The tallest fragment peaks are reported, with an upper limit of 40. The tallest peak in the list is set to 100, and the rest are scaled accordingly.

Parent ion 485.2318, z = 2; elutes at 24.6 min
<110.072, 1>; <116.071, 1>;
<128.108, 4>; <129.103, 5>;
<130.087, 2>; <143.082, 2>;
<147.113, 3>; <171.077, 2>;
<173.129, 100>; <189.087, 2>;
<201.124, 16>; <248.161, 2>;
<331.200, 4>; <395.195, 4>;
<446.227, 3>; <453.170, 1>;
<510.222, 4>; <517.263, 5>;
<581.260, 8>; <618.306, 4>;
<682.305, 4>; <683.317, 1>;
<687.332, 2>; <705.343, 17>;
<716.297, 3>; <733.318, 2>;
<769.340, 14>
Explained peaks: y1 +K 147.113 | y2 +T 248.161 | y3 +M[Oxidation] 395.195 | y4 +D 510.222 | y5 +A 581.260 | y6 +T 682.305 | y7 +S 769.340 | b2 +SL 201.124 | y1-H2O 129.103 | y1-NH3 130.087 | y3-CH4SO 331.200 | y4-CH4SO 446.227 | y5-CH4SO 517.263 | y6-CH4SO 618.306 | y7-CH4SO 705.343 | a2 173.129 | internal-ST-H2O 171.077 | internal-ST 189.087
Candidates, best first:
* SLSTADM[Oxidation]TK, 0.99
Backbone bonds with an ion: 7 of 8
Protein: Cytosol aminopeptidase (LAP3, P28838)
Residues whose order the peaks leave open: S1-L2

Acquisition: This one is from Homo sapiens. The digestion used trypsin. MS2 fragmentation method: HCD.